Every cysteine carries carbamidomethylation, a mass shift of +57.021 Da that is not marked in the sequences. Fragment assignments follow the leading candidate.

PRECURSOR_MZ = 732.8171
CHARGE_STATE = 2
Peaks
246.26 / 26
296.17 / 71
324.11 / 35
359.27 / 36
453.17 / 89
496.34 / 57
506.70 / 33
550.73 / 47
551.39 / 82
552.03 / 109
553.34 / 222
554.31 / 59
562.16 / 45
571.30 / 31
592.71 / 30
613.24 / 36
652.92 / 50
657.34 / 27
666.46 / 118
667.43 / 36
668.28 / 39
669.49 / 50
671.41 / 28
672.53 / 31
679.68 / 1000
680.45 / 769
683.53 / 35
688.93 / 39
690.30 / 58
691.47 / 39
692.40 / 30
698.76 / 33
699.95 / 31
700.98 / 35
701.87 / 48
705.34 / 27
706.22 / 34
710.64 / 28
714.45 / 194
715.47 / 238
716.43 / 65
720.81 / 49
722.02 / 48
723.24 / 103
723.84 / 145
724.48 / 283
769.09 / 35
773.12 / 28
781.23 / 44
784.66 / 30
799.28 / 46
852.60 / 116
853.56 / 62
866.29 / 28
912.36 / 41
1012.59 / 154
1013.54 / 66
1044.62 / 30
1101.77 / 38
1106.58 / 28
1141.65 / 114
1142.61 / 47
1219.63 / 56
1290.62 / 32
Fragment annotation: 246.26 [y2], 296.17 [a2], 324.11 [b2], 359.27 [y3], 453.17 [b3], 496.34 [y4], 553.34 [y5], 554.31 [y5 M+1], 571.30 [y10++], 613.24 [b4], 652.92 [y11++], 666.46 [y6], 667.43 [y6 M+1], 723.84 [p-H2O++], 781.23 [b6-H2O], 799.28 [b6], 852.60 [y8], 853.56 [y8 M+1], 912.36 [b7], 1012.59 [y9], 1013.54 [y9 M+1], 1106.58 [b9], 1141.65 [y10], 1142.61 [y10 M+1], 1219.63 [b10], 1290.62 [b11]
Top candidate: CYECGEIGHIAR (confidence 0.99)
Precursor mass error: -6.1 ppm
Backbone bonds with an ion: 10 of 11
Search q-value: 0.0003
Protein's organism: Chlamydomonas reinhardtii
Observed mass: 1463.620 Da
Residues the ladder does not order: G5-E6

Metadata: Biological source: Chlamydomonas reinhardtii. Experimental condition: run type: fraction series; strain: UTEX 2337 (cell wall-less); material: whole cells; extract: nuclear extract (CelLytic PN kit); method: size exclusion fractionation (BioSep-SEC-s4000), Orbitrap Fusion; fraction: 34. The protease used was trypsin. Fragment masses are of low resolution, good to about 0.5 m/z.